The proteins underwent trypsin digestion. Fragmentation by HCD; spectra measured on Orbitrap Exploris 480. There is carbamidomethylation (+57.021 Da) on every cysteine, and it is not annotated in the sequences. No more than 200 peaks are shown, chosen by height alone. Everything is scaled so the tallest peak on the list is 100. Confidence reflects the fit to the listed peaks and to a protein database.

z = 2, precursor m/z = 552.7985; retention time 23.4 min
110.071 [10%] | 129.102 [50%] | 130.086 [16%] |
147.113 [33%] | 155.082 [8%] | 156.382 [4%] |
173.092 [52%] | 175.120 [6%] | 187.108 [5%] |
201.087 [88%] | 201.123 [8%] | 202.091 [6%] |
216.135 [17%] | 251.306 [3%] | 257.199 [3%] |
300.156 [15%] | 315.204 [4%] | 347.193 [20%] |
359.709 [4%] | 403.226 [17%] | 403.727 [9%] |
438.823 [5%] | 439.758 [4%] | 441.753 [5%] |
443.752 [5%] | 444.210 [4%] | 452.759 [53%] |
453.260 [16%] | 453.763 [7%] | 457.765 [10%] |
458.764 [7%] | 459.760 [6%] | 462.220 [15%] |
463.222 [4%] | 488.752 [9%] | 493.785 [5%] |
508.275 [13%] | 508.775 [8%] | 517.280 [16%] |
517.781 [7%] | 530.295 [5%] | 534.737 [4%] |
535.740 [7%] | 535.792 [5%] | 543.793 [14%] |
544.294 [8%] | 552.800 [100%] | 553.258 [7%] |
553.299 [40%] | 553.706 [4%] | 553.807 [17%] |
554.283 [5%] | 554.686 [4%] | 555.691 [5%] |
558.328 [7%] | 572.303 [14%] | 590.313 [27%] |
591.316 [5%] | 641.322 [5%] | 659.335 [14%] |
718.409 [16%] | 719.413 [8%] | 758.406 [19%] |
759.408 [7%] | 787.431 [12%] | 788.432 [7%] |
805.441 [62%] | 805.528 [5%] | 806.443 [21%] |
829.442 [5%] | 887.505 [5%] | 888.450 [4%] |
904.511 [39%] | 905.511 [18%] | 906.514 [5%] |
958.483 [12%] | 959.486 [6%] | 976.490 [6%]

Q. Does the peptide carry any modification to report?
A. No modification to report.

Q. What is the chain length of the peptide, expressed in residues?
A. Peptide length = 10 residues.

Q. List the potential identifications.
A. AEVSKKDAEK - secure, 99%

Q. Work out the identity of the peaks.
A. [(147.113, "y1"), (347.193, "y3"), (462.220, "y4"), (590.313, "y5"), (718.409, "y6"), (359.709, "y6^2+"), (805.441, "y7"), (403.226, "y7^2+"), (904.511, "y8"), (452.759, "y8^2+"), (517.280, "y9^2+"), (201.087, "b2"), (300.156, "b3"), (758.406, "b7"), (829.442, "b8"), (958.483, "b9"), (129.102, "y1-18"), (130.086, "y1-17"), (444.210, "y4-18"), (572.303, "y5-18"), (787.431, "y7-18"), (443.752, "y8-18^2+"), (508.275, "y9-18^2+"), (173.092, "a2"), (543.793, "prec-18^2+"), (552.800, "prec^2+"), (187.108, "internal VS"), (216.135, "internal SK"), (257.199, "internal KK"), (315.204, "internal VSK"), (202.091, "b2 isotope"), (403.727, "y7^2+ isotope"), (453.260, "y8^2+ isotope"), (453.763, "y8^2+ 2nd isotope"), (463.222, "y4 isotope"), (508.775, "y9-18^2+ isotope"), (517.781, "y9^2+ isotope"), (544.294, "prec-18^2+ isotope"), (553.299, "prec^2+ isotope"), (591.316, "y5 isotope"), (719.413, "y6 isotope"), (759.408, "b7 isotope"), (788.432, "y7-18 isotope"), (806.443, "y7 isotope"), (905.511, "y8 isotope"), (906.514, "y8 2nd isotope"), (959.486, "b9 isotope")]

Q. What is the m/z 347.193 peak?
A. m/z 347.193: y3, the last 3 residues (AEK), charge 1+.

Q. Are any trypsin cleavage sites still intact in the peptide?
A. The peptide has 2, after K5 and K6.